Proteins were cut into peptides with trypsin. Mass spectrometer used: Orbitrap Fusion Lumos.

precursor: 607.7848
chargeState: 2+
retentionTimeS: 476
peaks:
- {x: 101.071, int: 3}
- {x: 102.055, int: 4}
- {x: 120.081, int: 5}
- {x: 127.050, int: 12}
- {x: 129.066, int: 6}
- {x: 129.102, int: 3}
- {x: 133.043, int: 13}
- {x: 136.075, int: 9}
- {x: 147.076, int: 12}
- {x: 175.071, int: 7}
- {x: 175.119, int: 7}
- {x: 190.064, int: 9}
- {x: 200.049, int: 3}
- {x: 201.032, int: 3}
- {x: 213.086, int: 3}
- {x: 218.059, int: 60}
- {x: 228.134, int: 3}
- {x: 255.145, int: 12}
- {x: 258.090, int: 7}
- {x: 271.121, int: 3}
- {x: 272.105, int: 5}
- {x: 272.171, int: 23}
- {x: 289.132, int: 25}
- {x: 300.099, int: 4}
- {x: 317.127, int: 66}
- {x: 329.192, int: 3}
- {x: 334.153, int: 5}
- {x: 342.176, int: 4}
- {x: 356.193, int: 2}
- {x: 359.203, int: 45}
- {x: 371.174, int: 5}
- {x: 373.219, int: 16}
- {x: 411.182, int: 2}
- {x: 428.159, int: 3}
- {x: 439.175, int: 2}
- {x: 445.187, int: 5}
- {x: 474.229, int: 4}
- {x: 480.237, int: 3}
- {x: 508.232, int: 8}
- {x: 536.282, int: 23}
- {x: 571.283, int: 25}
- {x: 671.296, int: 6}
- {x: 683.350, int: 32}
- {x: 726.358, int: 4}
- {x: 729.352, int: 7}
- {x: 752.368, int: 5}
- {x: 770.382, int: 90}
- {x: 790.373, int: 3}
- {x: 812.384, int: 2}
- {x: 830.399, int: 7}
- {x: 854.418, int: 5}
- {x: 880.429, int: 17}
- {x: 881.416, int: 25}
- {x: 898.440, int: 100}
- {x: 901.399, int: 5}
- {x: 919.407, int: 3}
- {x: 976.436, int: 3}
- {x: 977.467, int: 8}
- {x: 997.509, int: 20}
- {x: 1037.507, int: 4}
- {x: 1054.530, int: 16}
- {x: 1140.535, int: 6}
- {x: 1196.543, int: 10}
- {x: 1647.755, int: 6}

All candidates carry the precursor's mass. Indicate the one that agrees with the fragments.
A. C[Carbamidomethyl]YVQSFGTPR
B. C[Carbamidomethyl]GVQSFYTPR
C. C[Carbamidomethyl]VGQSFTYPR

Pick B, C[Carbamidomethyl]GVQSFYTPR. Compare the matched b and y ions: 4 for A, 13 for B and 10 for C.

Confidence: 99%
Annotation: {"101.071": "imm. Q", "120.081": "imm. F", "133.043": "a1+", "136.075": "imm. Y", "175.119": "y1+", "190.064": "a2+", "200.049": "b2-H2O+", "218.059": "b2+", "228.134": "int(VQ)", "255.145": "y2-NH3+", "272.171": "y2+", "289.132": "a3+", "317.127": "b3+", "342.176": "y5++", "356.193": "y3-NH3+", "373.219": "y3+", "428.159": "b4-NH3+", "445.187": "b4+", "536.282": "y4+", "683.350": "y5+", "752.368": "y6-H2O+", "770.382": "y6+", "880.429": "y7-H2O+", "881.416": "y7-NH3+", "898.440": "y7+", "997.509": "y8+", "1037.507": "y9-NH3+", "1054.530": "y9+"}